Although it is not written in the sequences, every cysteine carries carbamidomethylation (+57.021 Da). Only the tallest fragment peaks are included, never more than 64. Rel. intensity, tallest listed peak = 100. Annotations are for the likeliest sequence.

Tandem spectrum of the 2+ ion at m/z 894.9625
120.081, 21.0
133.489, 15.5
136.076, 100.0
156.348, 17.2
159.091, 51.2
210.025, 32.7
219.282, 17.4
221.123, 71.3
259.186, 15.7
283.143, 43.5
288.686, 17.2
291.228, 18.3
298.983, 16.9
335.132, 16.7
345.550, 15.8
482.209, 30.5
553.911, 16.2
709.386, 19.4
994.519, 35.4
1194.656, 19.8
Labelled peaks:
709.39  y7
994.52  y10
1194.66  y12
482.21  b4
283.14  a2
120.08  immonium F
136.08  immonium Y
Top hit: YFNGITVVGEGAGTYLK, 90%
Modifications: none; Bonds covered: 4 of 16

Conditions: Proteins were subjected to digestion with trypsin. Instrument for these spectra: Orbitrap Fusion. The peak lists were processed by MaxQuant, which moves fragments of known charge to their 1+ m/z.